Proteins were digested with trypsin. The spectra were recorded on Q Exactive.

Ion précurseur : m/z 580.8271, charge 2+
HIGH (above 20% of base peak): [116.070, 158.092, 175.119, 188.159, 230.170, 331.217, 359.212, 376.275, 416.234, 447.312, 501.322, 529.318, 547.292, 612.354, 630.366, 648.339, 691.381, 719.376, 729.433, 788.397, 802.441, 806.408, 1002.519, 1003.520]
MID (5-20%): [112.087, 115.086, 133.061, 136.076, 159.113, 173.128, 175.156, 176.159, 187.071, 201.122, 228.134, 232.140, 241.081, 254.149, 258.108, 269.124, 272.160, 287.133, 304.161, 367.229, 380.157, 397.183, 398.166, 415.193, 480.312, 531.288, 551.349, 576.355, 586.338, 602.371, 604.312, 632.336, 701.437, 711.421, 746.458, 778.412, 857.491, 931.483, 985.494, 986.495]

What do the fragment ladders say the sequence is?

Precursor (2+) at m/z 580.8271: neutral mass 1159.640 Da.

Series: y; read from: C-terminus; start: water plus a proton (19.018):
y1 175.119: +156.101 = R
y2 304.161: +129.042 = E
y4 531.288: +227.127 = a gap that could be A + R, or L/I + N, or Q + V
y5 632.336: +101.048 = T
y7 802.441: +170.105 = a gap that could be A + V, or G + L/I
Whole peptide (MH+) minus the last y ion: 358.21 = E with the terminal +229.16

From the N-terminus, the b series, with one proton (1.007) as its origin:
b1 359.212: +358.205 = E with the terminal +229.16
b2 416.234: +57.022 = G
b3 529.318: +113.084 = L/I
b4 630.366: +101.048 = T
b5 729.433: +99.067 = V
b6 857.491: +128.058 = Q
What is left from the last b ion to MH+ less water: 285.15 = a gap that could be E + R, or V + W

The match is the peptide [TMT6plex]-EGLTVQER. Its calculated mass is 1159.640 Da. These steps cannot tell L from I.

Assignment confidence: 99%
Assignments: immonium R-NH3 (112.09), y1-NH3 (158.09), y1 (175.12), tag ion (230.17), internal GLT-H2O (254.15), internal GLT (272.16), y2-NH3 (287.13), y2 (304.16), a1 (331.22), b1 (359.21), y3-NH3 (415.19), b2 (416.23), a3 (501.32), b3 (529.32), y4 (531.29), a4 (602.37), b4-H2O (612.35), b4 (630.37), y5 (632.34), a5 (701.44), b5-H2O (711.42), b5 (729.43), y7 (802.44), b6 (857.49)